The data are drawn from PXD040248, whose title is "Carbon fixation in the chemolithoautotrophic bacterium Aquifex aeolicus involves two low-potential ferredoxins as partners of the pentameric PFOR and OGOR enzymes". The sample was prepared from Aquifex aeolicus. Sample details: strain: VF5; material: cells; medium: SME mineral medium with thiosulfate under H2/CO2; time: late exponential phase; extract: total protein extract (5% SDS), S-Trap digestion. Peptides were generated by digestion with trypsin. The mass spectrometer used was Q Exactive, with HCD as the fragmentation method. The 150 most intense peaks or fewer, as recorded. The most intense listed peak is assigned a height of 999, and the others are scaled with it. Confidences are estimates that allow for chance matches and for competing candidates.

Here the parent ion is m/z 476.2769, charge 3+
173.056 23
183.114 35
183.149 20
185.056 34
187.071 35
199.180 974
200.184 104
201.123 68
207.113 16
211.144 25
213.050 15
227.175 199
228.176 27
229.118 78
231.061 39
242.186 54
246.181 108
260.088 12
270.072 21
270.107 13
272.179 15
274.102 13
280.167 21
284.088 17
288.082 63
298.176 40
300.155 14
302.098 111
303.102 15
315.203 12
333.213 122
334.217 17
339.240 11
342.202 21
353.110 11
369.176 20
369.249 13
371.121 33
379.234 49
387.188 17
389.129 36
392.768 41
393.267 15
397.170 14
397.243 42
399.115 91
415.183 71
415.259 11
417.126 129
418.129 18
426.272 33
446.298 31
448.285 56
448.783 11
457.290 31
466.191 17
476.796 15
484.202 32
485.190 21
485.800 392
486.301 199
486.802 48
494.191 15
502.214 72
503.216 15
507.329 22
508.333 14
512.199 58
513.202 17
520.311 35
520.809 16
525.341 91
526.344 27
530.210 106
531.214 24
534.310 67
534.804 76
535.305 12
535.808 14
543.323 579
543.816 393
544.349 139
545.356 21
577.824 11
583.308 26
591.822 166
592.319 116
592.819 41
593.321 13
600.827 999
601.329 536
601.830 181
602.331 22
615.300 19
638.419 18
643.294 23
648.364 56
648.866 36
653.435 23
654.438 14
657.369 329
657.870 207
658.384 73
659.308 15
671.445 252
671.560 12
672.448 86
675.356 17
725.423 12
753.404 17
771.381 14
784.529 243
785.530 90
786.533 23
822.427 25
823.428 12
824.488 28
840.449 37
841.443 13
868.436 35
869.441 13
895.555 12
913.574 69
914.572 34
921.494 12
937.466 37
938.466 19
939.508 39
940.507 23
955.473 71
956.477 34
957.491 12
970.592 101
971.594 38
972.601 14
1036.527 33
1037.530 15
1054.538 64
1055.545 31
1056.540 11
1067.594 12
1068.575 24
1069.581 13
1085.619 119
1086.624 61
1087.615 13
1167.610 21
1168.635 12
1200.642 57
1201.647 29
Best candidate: LLDN[Deamidated]GELKPLSVK
ID confidence: very strong
Mods: deamidation on N4
Error: +0.7 ppm
Explained intensity: 73%
Cleavages seen: 11 of 12
Source protein: Co-chaperonin GroES (groES, O67942)
Protein positions: 49-61
Species: Aquifex aeolicus
Neutral mass: 1425.809 Da
Fragment ions: 173.056 internal-N[Deamidated]G, 183.114 internal-LS-H2O, 183.149 internal-PL-CO, 187.071 internal-GE, 199.180 a2, 200.184 a2 13C, 201.123 internal-LS, 211.144 internal-PL, 227.175 b2, 228.176 b2 13C, 229.118 internal-LD, 231.061 internal-DN[Deamidated], 242.186 internal-LK, 246.181 y2, 272.179 y5^2+, 280.167 internal-PLS-H2O, 284.088 internal-N[Deamidated]GE-H2O, 288.082 internal-DN[Deamidated]G, 298.176 internal-PLS, 300.155 internal-GEL, 302.098 internal-N[Deamidated]GE, 303.102 internal-N[Deamidated]GE 13C, 315.203 y3-H2O, 333.213 y3, 334.217 y3 13C, 339.240 internal-LKP, 342.202 b3, 392.768 y7^2+, 393.267 y7^2+ 13C, 397.243 internal-PLSV, 415.183 internal-N[Deamidated]GEL, 417.126 internal-DN[Deamidated]GE, 418.129 internal-DN[Deamidated]GE 13C, 426.272 internal-KPLS, 446.298 y4, 448.285 y8-H2O^2+, 448.783 y8-H2O^2+ 13C, 457.290 y8^2+, 485.800 y9^2+, 486.301 y9^2+ 13C, 486.802 y9^2+ 13C2, 525.341 y5-H2O, 526.344 y5-H2O 13C, 534.310 y10-H2O^2+, 534.804 y10-NH3^2+, 535.305 y10-NH3^2+ 13C, 535.808 y10-NH3^2+ 13C2, 591.822 y11-H2O^2+, 592.319 y11-H2O^2+ 13C, 592.819 y11-H2O^2+ 13C2, 593.321 y11-H2O^2+ 13C3, 600.827 y11^2+, 601.329 y11^2+ 13C, 601.830 y11^2+ 13C2, 602.331 y11^2+ 13C3, 615.300 a6, 643.294 b6, 648.364 y12-H2O^2+, 648.866 y12-H2O^2+ 13C, 653.435 y6-H2O, 654.438 y6-H2O 13C, 657.369 y12^2+, 657.870 y12^2+ 13C, 671.445 y6, 672.448 y6 13C, 784.529 y7, 785.530 y7 13C, 786.533 y7 13C2, 895.555 y8-H2O, 913.574 y8, 914.572 y8 13C, 970.592 y9, 971.594 y9 13C, 972.601 y9 13C2, 1085.619 y10, 1086.624 y10 13C, 1200.642 y11, 1201.647 y11 13C